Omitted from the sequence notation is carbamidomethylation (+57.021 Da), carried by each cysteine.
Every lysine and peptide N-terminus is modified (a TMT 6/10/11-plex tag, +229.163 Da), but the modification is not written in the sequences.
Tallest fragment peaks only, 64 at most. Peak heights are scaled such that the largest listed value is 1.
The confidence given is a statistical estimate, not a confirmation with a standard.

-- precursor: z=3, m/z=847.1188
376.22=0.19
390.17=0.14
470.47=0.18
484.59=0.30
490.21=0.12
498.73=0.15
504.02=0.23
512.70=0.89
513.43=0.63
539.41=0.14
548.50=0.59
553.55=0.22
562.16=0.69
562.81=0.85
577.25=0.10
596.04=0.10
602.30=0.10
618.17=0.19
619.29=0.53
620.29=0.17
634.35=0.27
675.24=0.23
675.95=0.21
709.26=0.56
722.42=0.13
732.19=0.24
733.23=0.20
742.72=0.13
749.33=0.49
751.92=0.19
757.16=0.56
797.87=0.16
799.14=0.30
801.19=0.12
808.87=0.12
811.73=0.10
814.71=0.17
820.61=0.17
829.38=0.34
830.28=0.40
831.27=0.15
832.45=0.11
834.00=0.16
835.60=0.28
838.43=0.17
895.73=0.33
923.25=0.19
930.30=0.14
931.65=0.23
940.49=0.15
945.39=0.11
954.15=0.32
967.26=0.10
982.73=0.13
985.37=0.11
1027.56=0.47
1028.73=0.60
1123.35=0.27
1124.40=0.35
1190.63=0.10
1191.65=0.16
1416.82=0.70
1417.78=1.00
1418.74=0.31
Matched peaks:
619.29 → y5
829.38 → y7 +PI
1027.56 → y9 +PT
1190.63 → y10 +Y
596.04 → y10++
1416.82 → y12 +PE
709.26 → y12++
618.17 → b3 +MAW
830.28 → b5 +PD
967.26 → b6 +H
484.59 → b6++
512.70 → b7++ +G
1123.35 → b8 +V
562.16 → b8++
675.24 → b10++ +PE
757.16 → b11++ +Y
602.30 → y5-NH3
620.29 → y5 13C
831.27 → b5 13C
Proposed sequence: MAWPDHGVPEYPTPILAFLR
Confidence: almost certain
Close rivals: -
Molecular formula: C118[13C]4H180N27[15N]O29S
Theoretical neutral mass: 2538.3296 Da
Mass error: +1.9 ppm
Intensity explained: 38%
Cleavages seen: 9 of 19
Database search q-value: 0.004
Neutral mass: 2538.335 Da
Peptide ends: one end was not made by the enzyme
Residues the ladder does not order: M1-W3, P4-D5, P9-E10, P12-T13, P14-I15, L16-R20

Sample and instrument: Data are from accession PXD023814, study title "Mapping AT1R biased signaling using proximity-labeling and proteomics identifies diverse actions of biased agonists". The sample was obtained from Homo sapiens. Conditions of this sample: material: cells (streptavidin-enriched proximity-labeled proteins); genotype: doxycycline-inducible AT1R-APEX overexpression; extract: biotin-streptavidin enrichment; method: TMT multiplexed labeling, Orbitrap. The peptides come from proteins digested with trypsin. Tandem mass spectra were obtained by CID. Fragment tolerance: 0.5 m/z.